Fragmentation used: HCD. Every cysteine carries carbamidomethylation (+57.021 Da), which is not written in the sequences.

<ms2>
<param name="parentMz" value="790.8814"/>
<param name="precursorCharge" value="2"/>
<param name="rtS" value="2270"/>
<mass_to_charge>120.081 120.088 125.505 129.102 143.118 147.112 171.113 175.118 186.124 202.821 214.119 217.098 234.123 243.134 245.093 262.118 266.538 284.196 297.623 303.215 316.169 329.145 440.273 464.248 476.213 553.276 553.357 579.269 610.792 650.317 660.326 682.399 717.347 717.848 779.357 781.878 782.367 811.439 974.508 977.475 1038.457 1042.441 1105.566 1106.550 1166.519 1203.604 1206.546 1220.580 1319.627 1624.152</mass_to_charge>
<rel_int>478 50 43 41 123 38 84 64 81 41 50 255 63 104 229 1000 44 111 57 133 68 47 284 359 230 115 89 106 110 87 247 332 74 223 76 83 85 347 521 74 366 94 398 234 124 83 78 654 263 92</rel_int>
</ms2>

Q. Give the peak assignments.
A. 147.112 (y(1)), 303.215 (y(2)), 440.273 (y(3)), 553.357 (y(4)), 682.399 (y(5)), 811.439 (y(6)), 974.508 (y(7)), 553.276 (y(8)++), 1220.580 (y(9)), 610.792 (y(9)++), 1319.627 (y(10)), 660.326 (y(10)++), 717.347 (y(11)++), 262.118 (b(2)), 476.213 (b(4)), 129.102 (y(1)-H2O), 245.093 (b(2)-NH3), 234.123 (a(2)), 781.878 (p-H2O++), 782.367 (p-NH3++), 186.124 (int(NV-CO)), 214.119 (int(NV)), 243.134 (int(EI)), 329.145 (int(NVD)), 120.081 (Imm-F)

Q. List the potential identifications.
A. FNVDMYEEIHRK (high, 99%)

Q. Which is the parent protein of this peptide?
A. COP9 signalosome complex subunit 1 (GPS1, Q13098), residues 86 to 97.

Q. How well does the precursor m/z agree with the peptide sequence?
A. Compared with the calculated m/z (790.8799), the error amounts to +1.9 ppm.

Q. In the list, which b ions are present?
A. b2 and b4.

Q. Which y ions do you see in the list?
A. y1, y2, y3, y4, y5, y6, y7, y8, y9, y10 and y11.